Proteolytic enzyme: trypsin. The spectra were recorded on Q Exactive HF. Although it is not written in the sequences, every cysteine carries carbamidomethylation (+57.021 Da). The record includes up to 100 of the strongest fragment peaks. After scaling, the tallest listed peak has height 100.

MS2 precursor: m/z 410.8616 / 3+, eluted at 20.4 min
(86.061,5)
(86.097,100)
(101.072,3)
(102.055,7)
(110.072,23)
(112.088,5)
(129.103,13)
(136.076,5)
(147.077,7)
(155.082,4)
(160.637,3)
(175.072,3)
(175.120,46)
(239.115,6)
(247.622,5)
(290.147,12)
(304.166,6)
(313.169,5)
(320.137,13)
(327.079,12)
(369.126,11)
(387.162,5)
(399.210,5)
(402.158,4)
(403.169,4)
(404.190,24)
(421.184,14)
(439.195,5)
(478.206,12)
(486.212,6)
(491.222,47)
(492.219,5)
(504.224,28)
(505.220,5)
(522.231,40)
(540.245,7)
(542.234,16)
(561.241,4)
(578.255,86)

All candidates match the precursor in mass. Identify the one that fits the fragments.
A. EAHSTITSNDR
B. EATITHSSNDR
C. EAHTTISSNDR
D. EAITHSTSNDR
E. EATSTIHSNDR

Result: C, EAHTTISSNDR. Matching the b and y ions to the spectrum gives 4 for A, 5 for B, 7 for C, 4 for D and 4 for E.

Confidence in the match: 99%
Assigned peaks: imm(L/I) = 86.097, a1 = 102.055, imm(H) = 110.072, imm(R-NH3) = 112.088, int(SS-CO) = 147.077, int(SS) = 175.072, y1 = 175.120, int(HT) = 239.115, y2 = 290.147, b3-H2O = 320.137, y3-NH3 = 387.162, y3 = 404.190, b4-H2O = 421.184, b4 = 439.195, y4 = 491.222, b5-H2O = 522.231, b5 = 540.245, y5 = 578.255